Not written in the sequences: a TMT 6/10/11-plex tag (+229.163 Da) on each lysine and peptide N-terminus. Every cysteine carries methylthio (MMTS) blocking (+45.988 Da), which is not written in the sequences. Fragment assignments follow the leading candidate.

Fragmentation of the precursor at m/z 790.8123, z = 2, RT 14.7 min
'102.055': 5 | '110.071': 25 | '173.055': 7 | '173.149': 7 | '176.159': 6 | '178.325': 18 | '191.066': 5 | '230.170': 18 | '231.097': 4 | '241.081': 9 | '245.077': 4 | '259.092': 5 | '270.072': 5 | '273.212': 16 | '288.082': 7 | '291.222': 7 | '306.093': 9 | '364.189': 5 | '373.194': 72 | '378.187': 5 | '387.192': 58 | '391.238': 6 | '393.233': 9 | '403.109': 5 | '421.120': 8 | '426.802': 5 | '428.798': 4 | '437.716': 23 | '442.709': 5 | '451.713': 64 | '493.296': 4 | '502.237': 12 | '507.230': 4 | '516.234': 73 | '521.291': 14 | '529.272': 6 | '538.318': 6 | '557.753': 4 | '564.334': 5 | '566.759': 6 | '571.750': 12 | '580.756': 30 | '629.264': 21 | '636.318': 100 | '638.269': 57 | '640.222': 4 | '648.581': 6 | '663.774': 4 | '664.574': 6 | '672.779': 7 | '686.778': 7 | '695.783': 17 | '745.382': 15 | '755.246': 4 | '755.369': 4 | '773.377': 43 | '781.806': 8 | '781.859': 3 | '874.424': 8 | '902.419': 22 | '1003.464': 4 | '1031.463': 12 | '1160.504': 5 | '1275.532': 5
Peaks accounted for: 191.07: y2 +GD; 306.09: y3 +D; 421.12: y4 +D; 393.23: b1 +Y; 521.29: b2 +Q; 636.32: b3 +D; 773.38: b4 +H; 902.42: b5 +E; 451.71: b5²⁺; 1031.46: b6 +E; 516.23: b6²⁺; 1160.50: b7 +E; 580.76: b7²⁺; 1275.53: b8 +D; 638.27: b8²⁺; 695.78: b9²⁺ +D; 173.06: y2-H2O; 288.08: y3-H2O; 403.11: y4-H2O; 755.37: b4-H2O; 442.71: b5-H2O²⁺; 507.23: b6-H2O²⁺; 571.75: b7-H2O²⁺; 629.26: b8-H2O²⁺; 686.78: b9-H2O²⁺; 493.30: a2; 745.38: a4; 874.42: a5; 1003.46: a6; 781.81: prec-H2O²⁺; 231.10: internal-EE-CO; 241.08: internal-EE-H2O; 245.08: internal-ED; 259.09: internal-EE; 102.06: immonium E; 110.07: immonium H; 230.17: intact tag
Possible peptides:
  YQDHEEEDDGD 99%
PTMs: only the fixed ones
Theoretical neutral mass: 1579.6113 Da
Mass error: -0.8 ppm
Matched intensity: 68%
Protein: Histidine rich calcium binding protein (Hrc, G5E8J6)
Residues: 238-248
Taxon: Mus musculus
Peptide ends: one end was not made by the enzyme
Order not shown by the fragments: G10-D11

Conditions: The sample comes from Mus musculus. Experimental condition: strain: C57BL/6J; material: quadriceps muscle; extract: TiO2 phosphopeptide enrichment (acetyl-lysine flow-through); sex: female; mixed groups: young, aged, aged + Corylin, pooled reference. The digest was prepared with trypsin. Instrument used: Orbitrap Fusion Lumos.